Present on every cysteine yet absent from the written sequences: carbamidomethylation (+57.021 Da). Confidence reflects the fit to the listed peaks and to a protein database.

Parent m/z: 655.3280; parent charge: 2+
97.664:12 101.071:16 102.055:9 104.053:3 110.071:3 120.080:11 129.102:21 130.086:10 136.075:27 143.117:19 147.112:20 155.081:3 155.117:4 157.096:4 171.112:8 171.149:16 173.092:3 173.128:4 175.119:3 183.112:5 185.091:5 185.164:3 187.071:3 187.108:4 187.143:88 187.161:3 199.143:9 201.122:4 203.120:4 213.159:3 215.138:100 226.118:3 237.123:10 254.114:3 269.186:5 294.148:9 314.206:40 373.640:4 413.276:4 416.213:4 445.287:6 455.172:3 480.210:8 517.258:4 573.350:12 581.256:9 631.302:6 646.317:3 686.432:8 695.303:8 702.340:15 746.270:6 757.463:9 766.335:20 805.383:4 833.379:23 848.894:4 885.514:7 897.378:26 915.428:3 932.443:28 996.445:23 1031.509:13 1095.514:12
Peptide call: TLVVMANTGEM(+15.99)K
Probability correct: 99%
Modified residues: oxidation on M11; Theoretical neutral mass: 1308.6418 Da; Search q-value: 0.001; Precursor neutral mass: 1308.641 Da; Order not fixed by the main ion series: T1-L2, G9-E10
Interpreted peaks:
97.664 12 unknown
101.071 16 unknown
102.055 9 immonium E
104.053 3 immonium M
110.071 3 unknown
120.080 11 unknown
129.102 21 y1-H2O
130.086 10 y1-NH3
136.075 27 unknown
143.117 19 unknown
147.112 20 y1
155.081 3 unknown
155.117 4 unknown
157.096 4 unknown
171.112 8 unknown
171.149 16 internal VV-CO
173.092 3 unknown
173.128 4 unknown
175.119 3 unknown
183.112 5 unknown
185.091 5 unknown
185.164 3 internal LV-CO
187.071 3 internal GE
187.108 4 unknown
187.143 88 a2
187.161 3 unknown
199.143 9 internal VV
201.122 4 unknown
203.120 4 unknown
213.159 3 internal LV
215.138 100 b2
226.118 3 unknown
237.123 10 unknown
254.114 3 unknown
269.186 5 unknown
294.148 9 y2
314.206 40 b3
373.640 4 unknown
413.276 4 b4
416.213 4 y4-CH4SO
445.287 6 unknown
455.172 3 unknown
480.210 8 y4
517.258 4 y5-CH4SO
573.350 12 unknown
581.256 9 y5
631.302 6 y6-CH4SO
646.317 3 precursor-H2O^2
686.432 8 unknown
695.303 8 y6
702.340 15 y7-CH4SO
746.270 6 unknown
757.463 9 unknown
766.335 20 y7
805.383 4 unknown
833.379 23 y8-CH4SO
848.894 4 unknown
885.514 7 unknown
897.378 26 y8
915.428 3 unknown
932.443 28 y9-CH4SO
996.445 23 y9
1031.509 13 y10-CH4SO
1095.514 12 y10

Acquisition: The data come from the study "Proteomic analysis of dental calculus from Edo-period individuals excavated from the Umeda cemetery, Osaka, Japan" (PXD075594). Recorded for this sample: organism: Homo sapiens; material: dental calculus (archaeological). Proteins were proteolysed with trypsin. Acquisition details: instrument Q Exactive Plus, fragmentation HCD.